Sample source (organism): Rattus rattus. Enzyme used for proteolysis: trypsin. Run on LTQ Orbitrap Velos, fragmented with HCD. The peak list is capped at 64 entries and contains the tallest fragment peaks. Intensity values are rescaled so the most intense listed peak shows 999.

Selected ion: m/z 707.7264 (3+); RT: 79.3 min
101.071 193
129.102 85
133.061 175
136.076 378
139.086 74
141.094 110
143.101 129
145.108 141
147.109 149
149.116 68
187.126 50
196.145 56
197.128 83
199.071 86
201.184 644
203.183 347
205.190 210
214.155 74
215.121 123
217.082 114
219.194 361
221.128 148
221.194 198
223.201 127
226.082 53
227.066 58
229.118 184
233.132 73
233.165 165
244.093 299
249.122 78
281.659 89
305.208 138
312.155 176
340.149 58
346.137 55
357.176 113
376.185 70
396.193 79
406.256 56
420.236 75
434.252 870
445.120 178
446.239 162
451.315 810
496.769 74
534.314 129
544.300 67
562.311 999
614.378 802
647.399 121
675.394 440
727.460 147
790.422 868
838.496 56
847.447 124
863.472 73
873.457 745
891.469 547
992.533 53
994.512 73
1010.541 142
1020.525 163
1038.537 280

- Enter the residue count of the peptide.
  The peptide is 12 residues long.

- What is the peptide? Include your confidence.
  1. (+304.21)-EQLDTFIDQLYK(+304.21), probability 99%

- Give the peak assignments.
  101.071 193 imm. Q
129.102 85 unassigned
133.061 175 unassigned
136.076 378 imm. Y
139.086 74 unassigned
141.094 110 unassigned
143.101 129 unassigned
145.108 141 unassigned
147.109 149 unassigned
149.116 68 unassigned
187.126 50 unassigned
196.145 56 unassigned
197.128 83 unassigned
199.071 86 internal DT-H2O
201.184 644 unassigned
203.183 347 unassigned
205.190 210 unassigned
214.155 74 unassigned
215.121 123 unassigned
217.082 114 internal DT
219.194 361 unassigned
221.128 148 internal TF-CO
221.194 198 unassigned
223.201 127 unassigned
226.082 53 unassigned
227.066 58 unassigned
229.118 184 internal LD
233.132 73 unassigned
233.165 165 unassigned
244.093 299 internal DQ
249.122 78 internal TF
281.659 89 unassigned
305.208 138 whole tag
312.155 176 unassigned
340.149 58 unassigned
346.137 55 unassigned
357.176 113 internal QLD
376.185 70 internal FID
396.193 79 unassigned
406.256 56 a1
420.236 75 unassigned
434.252 870 b1
445.120 178 unassigned
446.239 162 unassigned
451.315 810 y1
496.769 74 unassigned
534.314 129 a2
544.300 67 b2-H2O
562.311 999 b2
614.378 802 y2
647.399 121 a3
675.394 440 b3
727.460 147 y3
790.422 868 b4
838.496 56 y4-NH3
847.447 124 unassigned
863.472 73 a5
873.457 745 b5-H2O
891.469 547 b5
992.533 53 unassigned
994.512 73 unassigned
1010.541 142 a6
1020.525 163 b6-H2O
1038.537 280 b6